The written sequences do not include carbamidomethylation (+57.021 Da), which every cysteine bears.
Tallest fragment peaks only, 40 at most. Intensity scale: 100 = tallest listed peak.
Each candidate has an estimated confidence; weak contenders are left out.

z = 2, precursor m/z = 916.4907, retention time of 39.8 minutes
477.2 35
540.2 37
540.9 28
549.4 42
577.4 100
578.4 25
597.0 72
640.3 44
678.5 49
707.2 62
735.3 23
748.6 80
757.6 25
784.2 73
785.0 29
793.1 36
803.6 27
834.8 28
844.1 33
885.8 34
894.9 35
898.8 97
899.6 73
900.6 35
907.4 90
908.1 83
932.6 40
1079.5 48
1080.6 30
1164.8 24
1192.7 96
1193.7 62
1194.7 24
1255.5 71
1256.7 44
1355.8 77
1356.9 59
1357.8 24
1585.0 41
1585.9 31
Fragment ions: 477.2 (y5) | 640.3 (y6 +Y) | 900.6 (y8 +FL) | 1255.5 (y11 +PEQ(deam)) | 577.4 (b5) | 803.6 (b7 +PE) | 932.6 (b8 +Q(deam)) | 1079.5 (b9 +F) | 1192.7 (b10 +L) | 597.0 (b10 2+) | 1355.8 (b11 +Y) | 678.5 (b11 2+) | 707.2 (b12 2+ +G) | 757.6 (b13 2+ +T) | 1585.0 (b14 +A) | 793.1 (b14 2+) | 735.3 (y7-H2O) | 1164.8 (a10) | 907.4 (p-H2O 2+) | 578.4 (b5 isotope) | 1080.6 (b9 isotope) | 1193.7 (b10 isotope) | 1256.7 (y11 isotope) | 1356.9 (b11 isotope) | 1585.9 (b14 isotope)
Candidates, best first:
1. RLHGLPEQ(deam)FLYGTATK (confident)
Molecular formula: C84H130N22O24
Mass error: +2.2 ppm
Matched intensity: 63%
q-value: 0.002
Protein match: DNA topoisomerase 2-beta (TOP2B, Q02880)
Position in protein: 697-712

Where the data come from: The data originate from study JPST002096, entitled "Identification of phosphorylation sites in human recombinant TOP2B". The sample was taken from Homo sapiens. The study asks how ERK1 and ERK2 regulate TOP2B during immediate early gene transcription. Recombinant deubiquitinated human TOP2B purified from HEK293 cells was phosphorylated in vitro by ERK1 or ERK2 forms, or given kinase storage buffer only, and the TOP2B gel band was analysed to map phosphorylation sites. Experimental condition: strain: HEK293 (protein source); material: recombinant deubiquitinated TOP2B protein, gel band; treatment: ERK2 kinase; method: nano C18 LC-MS/MS, LTQ-Orbitrap Velos Pro, CID top-10. Protein digestion was performed with trypsin. Dissociation method: CID. The fragment scans are low resolution (about ±0.5 m/z).